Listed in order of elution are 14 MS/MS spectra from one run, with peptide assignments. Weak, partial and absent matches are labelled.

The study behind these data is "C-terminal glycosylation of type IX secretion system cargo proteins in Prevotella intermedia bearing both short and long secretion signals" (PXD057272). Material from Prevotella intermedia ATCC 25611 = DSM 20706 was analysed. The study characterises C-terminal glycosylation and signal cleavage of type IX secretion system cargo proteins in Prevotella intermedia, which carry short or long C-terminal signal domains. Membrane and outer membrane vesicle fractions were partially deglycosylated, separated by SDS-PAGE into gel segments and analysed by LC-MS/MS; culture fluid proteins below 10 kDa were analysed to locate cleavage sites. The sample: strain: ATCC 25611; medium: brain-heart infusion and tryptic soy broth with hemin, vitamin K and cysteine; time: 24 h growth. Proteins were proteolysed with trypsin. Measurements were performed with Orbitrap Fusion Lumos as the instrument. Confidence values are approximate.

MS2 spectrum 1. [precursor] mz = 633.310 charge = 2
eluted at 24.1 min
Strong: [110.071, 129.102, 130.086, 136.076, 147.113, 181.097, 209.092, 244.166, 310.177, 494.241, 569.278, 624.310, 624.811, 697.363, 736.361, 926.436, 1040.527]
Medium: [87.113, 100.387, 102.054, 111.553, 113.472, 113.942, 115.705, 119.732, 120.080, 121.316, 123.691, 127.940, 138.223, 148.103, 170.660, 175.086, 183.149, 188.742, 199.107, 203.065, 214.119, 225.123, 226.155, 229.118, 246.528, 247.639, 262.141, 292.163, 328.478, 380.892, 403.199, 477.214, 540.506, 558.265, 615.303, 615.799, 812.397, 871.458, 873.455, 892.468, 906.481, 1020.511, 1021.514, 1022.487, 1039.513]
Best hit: EPLDNKGW[+15.9949]YK - 0.75
Ion assignments:
- 102.05: a1
- 129.10: y1-H2O
- 130.09: y1-NH3
- 136.08: imm. Y
- 147.11: y1
- 199.11: a2
- 209.09: b2-H2O
- 292.16: y2-H2O
- 310.18: y2
- 494.24: y3-H2O
- 569.28: y4
- 624.31: parent-H2O++
- 624.81: parent-NH3++
- 697.36: b6
- 736.36: b7-H2O
- 926.44: y7
- 1021.51: y8-H2O
- 1022.49: y8-NH3
- 1039.51: y8

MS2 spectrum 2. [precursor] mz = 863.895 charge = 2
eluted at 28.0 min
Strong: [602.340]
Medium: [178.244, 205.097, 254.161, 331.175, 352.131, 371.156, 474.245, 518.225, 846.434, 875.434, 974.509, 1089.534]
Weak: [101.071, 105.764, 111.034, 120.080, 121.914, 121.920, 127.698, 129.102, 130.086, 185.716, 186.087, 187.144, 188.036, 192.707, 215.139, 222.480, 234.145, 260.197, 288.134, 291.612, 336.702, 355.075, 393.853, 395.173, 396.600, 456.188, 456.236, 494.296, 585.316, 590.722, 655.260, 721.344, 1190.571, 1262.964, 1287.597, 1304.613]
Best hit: FGM[+15.9949]ANTDVTGDPRW[+15.9949]K - 0.70
Ion assignments:
- 120.08: imm. F
- 129.10: y1-H2O
- 130.09: y1-NH3
- 186.09: AN internal
- 205.10: b2
- 254.16: PR internal
- 288.13: b3-CH4SO
- 331.18: y2-H2O
- 352.13: b3
- 371.16: TGDP internal
- 456.24: PRW[+15.9949] internal
- 585.32: y4-NH3
- 602.34: y4
- 875.43: y7
- 974.51: y8
- 1089.53: y9
- 1190.57: y10
- 1287.60: y11-NH3
- 1304.61: y11

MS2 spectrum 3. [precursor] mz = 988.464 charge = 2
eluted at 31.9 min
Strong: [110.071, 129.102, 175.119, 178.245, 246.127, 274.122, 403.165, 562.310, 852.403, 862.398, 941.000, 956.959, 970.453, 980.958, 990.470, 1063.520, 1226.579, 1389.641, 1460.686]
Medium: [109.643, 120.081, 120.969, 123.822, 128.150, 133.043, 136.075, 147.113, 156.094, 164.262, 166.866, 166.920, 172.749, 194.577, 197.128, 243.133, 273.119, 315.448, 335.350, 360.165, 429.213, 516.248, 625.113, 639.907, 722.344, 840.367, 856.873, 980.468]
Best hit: C[+57.0215]LELAYYEKEDGKW[+15.9949]R - 0.75
Ion assignments:
- 133.04: a1
- 136.08: imm. Y
- 175.12: y1
- 243.13: LE internal
- 246.13: a2
- 274.12: b2
- 360.17: y2-NH3
- 403.17: b3
- 516.25: b4
- 562.31: y4
- 1063.52: y8
- 1226.58: y9
- 1389.64: y10
- 1460.69: y11

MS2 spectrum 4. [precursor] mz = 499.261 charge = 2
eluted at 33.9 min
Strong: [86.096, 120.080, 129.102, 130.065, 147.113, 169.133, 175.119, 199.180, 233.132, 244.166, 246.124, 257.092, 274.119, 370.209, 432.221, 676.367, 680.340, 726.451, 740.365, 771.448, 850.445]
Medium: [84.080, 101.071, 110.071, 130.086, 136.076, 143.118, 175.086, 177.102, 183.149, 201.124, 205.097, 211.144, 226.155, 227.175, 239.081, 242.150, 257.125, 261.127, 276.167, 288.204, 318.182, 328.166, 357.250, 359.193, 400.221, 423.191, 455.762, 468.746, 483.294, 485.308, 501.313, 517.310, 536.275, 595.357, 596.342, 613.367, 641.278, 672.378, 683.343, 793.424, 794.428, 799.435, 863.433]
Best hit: FGLM[+31.9898]QITR - 0.75
Ion assignments:
- 86.10: imm. L/I
- 101.07: imm. Q
- 120.08: imm. F
- 175.12: y1
- 177.10: a2
- 205.10: b2
- 276.17: y2
- 318.18: b3
- 517.31: y4
- 680.34: y5
- 793.42: y6
- 794.43: y6 isotope
- 850.45: y7

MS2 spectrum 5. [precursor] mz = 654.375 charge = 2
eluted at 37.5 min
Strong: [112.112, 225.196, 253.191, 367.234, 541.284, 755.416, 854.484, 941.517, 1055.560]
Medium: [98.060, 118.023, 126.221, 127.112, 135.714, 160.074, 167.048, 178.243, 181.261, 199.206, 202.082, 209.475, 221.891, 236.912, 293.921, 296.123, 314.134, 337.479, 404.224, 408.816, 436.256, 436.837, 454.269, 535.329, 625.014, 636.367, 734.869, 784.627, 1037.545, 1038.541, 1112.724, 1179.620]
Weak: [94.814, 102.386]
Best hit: [+26.0157]-LLNSVTIHTGAR - 0.75
Ion assignments:
- 112.11: a1
- 202.08: NS internal
- 225.20: a2
- 253.19: b2
- 367.23: b3
- 404.22: y4
- 436.26: b4-H2O
- 454.27: b4
- 535.33: b5-H2O
- 541.28: y5
- 636.37: b6-H2O
- 755.42: y7
- 854.48: y8
- 941.52: y9
- 1037.55: y10-H2O
- 1038.54: y10-NH3
- 1055.56: y10

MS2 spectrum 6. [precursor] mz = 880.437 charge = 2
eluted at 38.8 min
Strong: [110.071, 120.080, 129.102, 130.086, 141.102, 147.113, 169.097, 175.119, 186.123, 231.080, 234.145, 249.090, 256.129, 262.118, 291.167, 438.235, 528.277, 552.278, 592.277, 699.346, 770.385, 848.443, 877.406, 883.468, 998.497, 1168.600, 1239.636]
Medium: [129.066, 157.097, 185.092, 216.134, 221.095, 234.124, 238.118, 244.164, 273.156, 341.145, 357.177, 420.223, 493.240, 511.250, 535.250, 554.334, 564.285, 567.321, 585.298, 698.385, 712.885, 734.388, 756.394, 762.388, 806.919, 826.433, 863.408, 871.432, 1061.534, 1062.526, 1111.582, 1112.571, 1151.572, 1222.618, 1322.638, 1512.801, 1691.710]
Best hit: M[+15.9949]TSK[+57.0215]AGLDLAFNFGSK - 0.75
Ion assignments:
- 120.08: imm. F
- 129.07: AG internal
- 129.10: y1-H2O
- 130.09: y1-NH3
- 147.11: y1
- 185.09: b2-CH4SO
- 216.13: y2-H2O
- 221.10: a2
- 231.08: b2-H2O
- 234.12: FN-CO internal
- 234.15: y2
- 249.09: b2
- 262.12: FN internal
- 273.16: y3-H2O
- 291.17: y3
- 357.18: AGLD internal
- 420.22: y4-H2O
- 438.24: y4
- 528.28: b5-CH4SO
- 535.25: y5-NH3
- 552.28: y5
- 564.29: a5
- 585.30: b6-CH4SO
- 592.28: b5
- 698.39: b7-CH4SO
- 699.35: y6
- 712.89: y13++
- 734.39: a7
- 756.39: y14++
- 762.39: b7
- 770.39: y7
- 806.92: y15++
- 848.44: parent-CH4SO++
- 871.43: parent-H2O++
- 877.41: b8
- 883.47: y8
- 998.50: y9
- 1061.53: b10
- 1111.58: y10
- 1151.57: y11-NH3
- 1168.60: y11
- 1222.62: y12-NH3
- 1239.64: y12
- 1322.64: b12

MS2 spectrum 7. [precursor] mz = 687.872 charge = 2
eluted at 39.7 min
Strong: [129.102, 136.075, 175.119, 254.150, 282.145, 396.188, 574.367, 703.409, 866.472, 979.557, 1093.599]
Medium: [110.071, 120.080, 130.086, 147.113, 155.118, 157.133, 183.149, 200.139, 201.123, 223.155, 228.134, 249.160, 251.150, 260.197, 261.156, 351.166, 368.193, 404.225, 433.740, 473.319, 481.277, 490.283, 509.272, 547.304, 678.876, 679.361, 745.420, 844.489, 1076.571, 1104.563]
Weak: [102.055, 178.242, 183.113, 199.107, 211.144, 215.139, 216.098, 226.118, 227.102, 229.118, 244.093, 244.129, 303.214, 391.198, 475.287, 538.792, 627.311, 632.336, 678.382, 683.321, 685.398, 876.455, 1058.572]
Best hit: ANGADVVIIDTAGR isolated at M+3 - 0.60; or AN[+0.9840]GADVVIIDTAGR isolated at M+2 - 0.05
The extra dalton could be deamidation or an isotope peak.
Ion assignments (best match):
- 175.12: y1
- 404.23: y4
- 627.31: b7
- 632.34: y6
- 745.42: y7
- 844.49: y8

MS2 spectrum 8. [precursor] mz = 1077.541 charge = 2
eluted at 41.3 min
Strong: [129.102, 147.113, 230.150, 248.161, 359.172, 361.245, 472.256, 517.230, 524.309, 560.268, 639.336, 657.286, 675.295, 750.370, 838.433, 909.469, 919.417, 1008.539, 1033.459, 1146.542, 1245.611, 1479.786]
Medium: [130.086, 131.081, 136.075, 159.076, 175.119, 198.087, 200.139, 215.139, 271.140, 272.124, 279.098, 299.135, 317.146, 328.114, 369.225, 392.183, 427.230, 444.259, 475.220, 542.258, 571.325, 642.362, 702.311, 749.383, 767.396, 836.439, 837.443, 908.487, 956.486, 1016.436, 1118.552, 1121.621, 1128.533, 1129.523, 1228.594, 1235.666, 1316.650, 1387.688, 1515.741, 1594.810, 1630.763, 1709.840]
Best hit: GTGTKDDPFNIVAAQN[+0.9840]YITK - 0.99
Chemical formula: C95H148N24O33
Matched intensity: 91%
Order taken from the database: G1-T2, G3-T4, P8-F9
Ion assignments:
- 129.10: y1-H2O
- 130.09: y1-NH3
- 131.08: a2
- 136.08: imm. Y
- 147.11: y1
- 159.08: b2
- 198.09: b3-H2O
- 215.14: IT internal
- 230.15: y2-H2O
- 248.16: y2
- 271.14: AAQ internal
- 279.10: N[+0.9840]Y internal
- 299.14: b4-H2O
- 317.15: b4
- 328.11: DDP internal
- 359.17: PFN internal
- 361.25: y3
- 392.18: N[+0.9840]YI internal
- 427.23: b5-H2O
- 472.26: PFNI internal
- 517.23: b10++
- 524.31: y4
- 542.26: b6-H2O
- 560.27: b6
- 571.33: PFNIV internal
- 639.34: y5
- 642.36: PFNIVA internal
- 657.29: b7-H2O
- 675.30: b7
- 749.38: y6-H2O
- 750.37: y6-NH3
- 767.40: y6
- 838.43: y7
- 909.47: y8
- 919.42: b9
- 1008.54: y9
- 1016.44: b10-NH3
- 1033.46: b10
- 1118.55: a11
- 1121.62: y10
- 1128.53: b11-H2O
- 1129.52: b11-NH3
- 1146.54: b11
- 1228.59: b12-NH3
- 1235.67: y11
- 1245.61: b12
- 1316.65: b13
- 1387.69: b14
- 1479.79: y13
- 1515.74: b15
- 1594.81: y14
- 1630.76: b16
- 1709.84: y15

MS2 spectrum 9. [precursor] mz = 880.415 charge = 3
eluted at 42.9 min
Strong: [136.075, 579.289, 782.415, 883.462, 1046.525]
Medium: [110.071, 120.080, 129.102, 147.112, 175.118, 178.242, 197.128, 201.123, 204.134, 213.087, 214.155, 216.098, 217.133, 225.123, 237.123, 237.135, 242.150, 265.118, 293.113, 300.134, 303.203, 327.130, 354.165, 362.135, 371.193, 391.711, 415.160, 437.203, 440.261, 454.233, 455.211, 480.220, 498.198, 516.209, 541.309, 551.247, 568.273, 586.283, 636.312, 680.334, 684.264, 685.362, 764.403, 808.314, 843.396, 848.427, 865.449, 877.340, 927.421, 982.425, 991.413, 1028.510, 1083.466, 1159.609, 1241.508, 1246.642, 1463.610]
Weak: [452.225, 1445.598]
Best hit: QLETNPW[+15.9949]DTYESIYTPGSTHVGK - 0.65; or QLETNP[+15.9949]WDTYESIYTPGSTHVGK - 0.05
The fragments leave the site open.
Ion assignments (best match):
- 110.07: imm. H
- 129.10: y1-H2O
- 136.08: imm. Y
- 147.11: y1
- 201.12: SI internal
- 204.13: y2
- 214.16: a2
- 216.10: TN internal
- 225.12: b2-NH3
- 237.12: TY-CO internal
- 237.14: HV internal
- 242.15: b2
- 265.12: TY internal
- 293.11: YE internal
- 300.13: PW[+15.9949] internal
- 303.20: y3
- 354.17: b3-NH3
- 371.19: b3
- 391.71: y8++
- 415.16: PW[+15.9949]D internal
- 440.26: y4
- 454.23: b4-H2O
- 455.21: b4-NH3
- 480.22: PGSTH internal
- 516.21: PW[+15.9949]DT internal
- 541.31: y5
- 568.27: b5-H2O
- 579.29: PGSTHV internal
- 586.28: b5
- 685.36: y7
- 764.40: y8-H2O
- 782.42: y8
- 808.31: PW[+15.9949]DTYE internal
- 865.45: y9-H2O
- 883.46: y9
- 982.43: b8-H2O
- 1028.51: y10-H2O
- 1046.53: y10
- 1083.47: b9-H2O
- 1159.61: y11
- 1246.64: y12

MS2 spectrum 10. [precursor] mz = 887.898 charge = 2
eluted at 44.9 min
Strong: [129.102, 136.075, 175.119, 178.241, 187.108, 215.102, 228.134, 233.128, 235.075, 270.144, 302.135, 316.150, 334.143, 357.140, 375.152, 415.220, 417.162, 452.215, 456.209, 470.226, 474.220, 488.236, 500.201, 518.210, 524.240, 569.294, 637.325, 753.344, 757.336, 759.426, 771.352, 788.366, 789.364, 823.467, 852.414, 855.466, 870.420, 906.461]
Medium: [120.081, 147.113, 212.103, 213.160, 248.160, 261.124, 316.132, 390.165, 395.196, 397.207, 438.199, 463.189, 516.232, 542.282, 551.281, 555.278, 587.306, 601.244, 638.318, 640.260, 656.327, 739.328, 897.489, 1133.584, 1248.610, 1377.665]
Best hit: M[+15.9949]SVEDNIM[+31.9898]SVLEMTK - 0.20; or M[+15.9949]SVEDNIMSVLEM[+31.9898]TK - 0.10; or MSVEDNIM[+31.9898]SVLEM[+15.9949]TK - 0.05
The fragments leave the site open.
Ion assignments (best match):
- 129.10: y1-H2O
- 147.11: y1
- 235.08: b2
- 248.16: y2
- 270.14: b3-CH4SO
- 316.13: b3-H2O
- 334.14: b3
- 463.19: b4

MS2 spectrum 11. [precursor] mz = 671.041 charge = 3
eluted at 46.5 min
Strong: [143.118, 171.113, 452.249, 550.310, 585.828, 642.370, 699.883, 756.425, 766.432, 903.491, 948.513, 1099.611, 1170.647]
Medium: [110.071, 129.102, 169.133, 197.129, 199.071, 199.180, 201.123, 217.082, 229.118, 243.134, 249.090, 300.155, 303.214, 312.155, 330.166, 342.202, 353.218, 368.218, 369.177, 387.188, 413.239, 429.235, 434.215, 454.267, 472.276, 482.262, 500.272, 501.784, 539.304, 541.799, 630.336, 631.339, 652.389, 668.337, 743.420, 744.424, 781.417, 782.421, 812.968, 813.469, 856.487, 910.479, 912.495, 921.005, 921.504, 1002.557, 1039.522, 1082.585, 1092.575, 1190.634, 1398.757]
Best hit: GIESLIDLAPVHNLGH[+57.0215]LR - 0.70
Ion assignments:
- 110.07: imm. H
- 143.12: a2
- 169.13: PV-CO internal
- 171.11: b2
- 197.13: PV internal
- 199.07: ES-H2O internal
- 201.12: SL internal
- 217.08: ES internal
- 229.12: ID internal
- 243.13: IE internal
- 300.16: b3
- 312.16: IES-H2O internal
- 330.17: IES internal
- 342.20: LID internal
- 369.18: b4-H2O
- 387.19: b4
- 413.24: IDLA internal
- 429.24: SLID internal
- 452.25: y7++
- 472.28: a5
- 482.26: b5-H2O
- 500.27: b5
- 501.78: y8++
- 539.30: y4
- 541.80: y9-NH3++
- 550.31: y9++
- 585.83: y10++
- 642.37: y11++
- 652.39: y5
- 699.88: y12++
- 756.43: y13++
- 766.43: y6
- 812.97: y14++
- 813.47: y14++ isotope
- 856.49: y15++
- 903.49: y7
- 912.50: b9
- 921.01: y16++
- 921.50: y16++ isotope
- 1002.56: y8
- 1082.59: y9-NH3
- 1099.61: y9
- 1170.65: y10
- 1398.76: y12

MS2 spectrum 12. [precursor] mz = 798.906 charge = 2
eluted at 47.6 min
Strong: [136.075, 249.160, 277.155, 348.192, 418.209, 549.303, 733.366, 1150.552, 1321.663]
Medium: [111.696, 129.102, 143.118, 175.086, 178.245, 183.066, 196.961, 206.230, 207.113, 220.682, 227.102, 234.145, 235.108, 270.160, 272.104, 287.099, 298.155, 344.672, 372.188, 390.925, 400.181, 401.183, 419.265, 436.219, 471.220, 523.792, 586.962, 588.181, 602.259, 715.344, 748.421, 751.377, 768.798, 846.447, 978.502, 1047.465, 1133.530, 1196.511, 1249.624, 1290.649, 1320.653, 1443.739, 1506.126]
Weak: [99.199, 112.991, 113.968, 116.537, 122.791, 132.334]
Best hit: IYAVGDNLW[+31.9898]LWSK - 0.45; or IYAVGDNLWLW[+31.9898]SK - 0.45
The fragments leave the site open.
Ion assignments (best match):
- 129.10: y1-H2O
- 136.08: imm. Y
- 207.11: YA-CO internal
- 234.15: y2
- 235.11: YA internal
- 249.16: a2
- 277.16: b2
- 287.10: GDN internal
- 348.19: b3
- 400.18: GDNL internal
- 715.34: b7-H2O
- 751.38: y5
- 978.50: y7
- 1133.53: y9-NH3
- 1150.55: y9
- 1249.62: y10
- 1320.65: y11

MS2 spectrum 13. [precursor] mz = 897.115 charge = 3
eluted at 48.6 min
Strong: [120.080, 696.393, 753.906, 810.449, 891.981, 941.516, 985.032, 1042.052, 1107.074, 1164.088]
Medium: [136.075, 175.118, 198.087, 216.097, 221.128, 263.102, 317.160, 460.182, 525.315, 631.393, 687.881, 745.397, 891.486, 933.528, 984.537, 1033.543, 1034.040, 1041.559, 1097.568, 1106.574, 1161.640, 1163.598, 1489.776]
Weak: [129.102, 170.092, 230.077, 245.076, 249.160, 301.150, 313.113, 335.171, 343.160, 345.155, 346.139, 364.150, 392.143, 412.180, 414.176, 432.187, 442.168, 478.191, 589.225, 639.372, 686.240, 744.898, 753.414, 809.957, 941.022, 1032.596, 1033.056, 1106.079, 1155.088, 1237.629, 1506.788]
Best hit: GGTFDENSVYIN[+0.9840]NVEVYRPFLVR - 0.95; or GGTFDENSVYINN[+0.9840]VEVYRPFLVR - 0.05
The fragments leave the site open.
Chemical formula: C122H181N31O38
Matched intensity: 85%
Order taken from the database: G1-T3, V14-E15, V16-R18, P19-V22
Ion assignments (best match):
- 120.08: imm. F
- 136.08: imm. Y
- 175.12: y1
- 198.09: b3-H2O
- 216.10: b3
- 230.08: N[+0.9840]N internal
- 245.08: DE internal
- 263.10: FD internal
- 301.15: NSV internal
- 343.16: IN[+0.9840]N internal
- 345.16: b4-H2O
- 346.14: TFD-H2O internal
- 364.15: TFD internal
- 392.14: FDE internal
- 460.18: b5-H2O
- 478.19: b5
- 525.32: y8++
- 589.23: b6-H2O
- 631.39: y5
- 639.37: y10++
- 687.88: y11-NH3++
- 696.39: y11++
- 744.90: y12-H2O++
- 745.40: y12-NH3++
- 753.91: y12++
- 810.45: y13++
- 891.98: y14++
- 933.53: y7-NH3
- 941.52: y15++
- 985.03: y16++
- 1032.60: y8-NH3
- 1033.06: y17-H2O++
- 1033.54: y17-NH3++
- 1034.04: y17-NH3++ isotope
- 1042.05: y17++
- 1097.57: y18-H2O++
- 1106.57: y18++
- 1107.07: y18++ isotope
- 1155.09: y19-H2O++
- 1161.64: y9-NH3
- 1164.09: y19++
- 1237.63: y20++
- 1489.78: y12-NH3

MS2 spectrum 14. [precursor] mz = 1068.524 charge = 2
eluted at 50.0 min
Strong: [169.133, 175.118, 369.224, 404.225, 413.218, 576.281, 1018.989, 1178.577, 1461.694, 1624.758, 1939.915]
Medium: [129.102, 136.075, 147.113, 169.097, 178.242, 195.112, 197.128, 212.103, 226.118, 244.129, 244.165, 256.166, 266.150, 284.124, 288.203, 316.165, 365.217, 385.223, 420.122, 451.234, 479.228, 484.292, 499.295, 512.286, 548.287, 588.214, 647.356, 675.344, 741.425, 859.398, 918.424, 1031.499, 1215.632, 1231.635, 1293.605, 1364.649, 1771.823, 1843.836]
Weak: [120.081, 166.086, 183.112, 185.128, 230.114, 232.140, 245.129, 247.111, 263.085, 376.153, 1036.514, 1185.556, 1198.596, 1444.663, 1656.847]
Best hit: VPPAFYPADFINEGVDQTR - 0.99
Chemical formula: C98H142N24O30
Matched intensity: 68%
Species: Prevotella intermedia
Order taken from the database: P3-A4, F10-I11, N12-E13, G14-D16, Q17-T18
Ion assignments:
- 120.08: imm. F
- 136.08: imm. Y
- 169.10: PA internal
- 169.13: a2
- 175.12: y1
- 195.11: PP internal
- 197.13: b2
- 212.10: QT-H2O internal
- 230.11: QT internal
- 266.15: PPA internal
- 284.12: PAD internal
- 316.17: PAF internal
- 365.22: b4
- 404.23: y3
- 413.22: PPAF internal
- 479.23: PAFY internal
- 484.29: a5
- 512.29: b5
- 576.28: PPAFY internal
- 647.36: a6
- 675.34: b6
- 918.42: y8
- 1018.99: y18++
- 1178.58: y10
- 1293.61: y11
- 1364.65: y12
- 1444.66: b13-NH3
- 1461.69: b13
- 1624.76: y14
- 1771.82: y15
- 1843.84: b17-NH3
- 1939.92: y17